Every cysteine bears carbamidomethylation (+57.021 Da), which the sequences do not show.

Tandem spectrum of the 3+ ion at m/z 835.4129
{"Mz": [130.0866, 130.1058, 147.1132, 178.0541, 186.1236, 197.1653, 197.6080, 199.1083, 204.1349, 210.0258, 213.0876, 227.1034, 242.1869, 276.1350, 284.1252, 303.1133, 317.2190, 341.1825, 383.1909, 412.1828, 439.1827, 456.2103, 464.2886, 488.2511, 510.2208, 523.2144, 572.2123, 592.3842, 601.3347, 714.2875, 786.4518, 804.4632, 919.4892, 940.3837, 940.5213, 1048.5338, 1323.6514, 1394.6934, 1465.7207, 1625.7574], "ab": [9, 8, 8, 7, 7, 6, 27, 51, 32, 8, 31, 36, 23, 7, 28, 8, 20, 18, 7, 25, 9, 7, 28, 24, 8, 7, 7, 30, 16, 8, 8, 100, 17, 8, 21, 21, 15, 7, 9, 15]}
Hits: {"LKPEPDAQCAAFQEDPDKFLGK": "99%"}
Mods: only the fixed ones
Calculated monoisotopic mass: 2503.2053 Da
Error: +4.6 ppm
Explained intensity: 84%
Bonds covered: 12 of 21
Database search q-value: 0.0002
Precursor neutral mass: 2503.217 Da
Assignments:
m/z 804.4632: y7+
m/z 199.1083: internal PE-CO
m/z 227.1034: internal PE
m/z 204.1349: y2+
m/z 213.0876: internal PD
m/z 592.3842: y5+
m/z 284.1252: internal PDA
m/z 464.2886: y4+
m/z 412.1828: internal PDAQ
m/z 488.2511: internal PDKF
m/z 242.1869: b2+
m/z 1048.5338: y9+
m/z 317.2190: y3+
m/z 341.1825: internal PDK
m/z 919.4892: y8+
m/z 601.3347: internal PDKFL
m/z 1323.6514: y11+
m/z 1625.7574: y14+
m/z 130.0866: y1-NH3+
m/z 439.1827: internal PEPD
m/z 510.2208: internal PEPDA
m/z 786.4518: y7-H2O+
m/z 147.1132: y1+
m/z 303.1133: internal CAA
m/z 1394.6934: y12+
m/z 572.2123: internal PDAQC
m/z 456.2103: internal DPDK
m/z 186.1236: y2-H2O+
m/z 276.1350: internal FQ

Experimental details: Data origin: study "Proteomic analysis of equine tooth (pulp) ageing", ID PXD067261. Sampled organism(s): Equus caballus. Label-free proteomics of horse cheek tooth dental pulp to characterise protein changes with ageing and dental disease. Teeth came from mature adult, old healthy and diseased (apical infection) horses, with old healthy teeth as age-matched controls for disease. The sample: material: dental pulp of cheek tooth; extract: guanidine hydrochloride extract. Protease: trypsin. The instrument used was Q Exactive HF.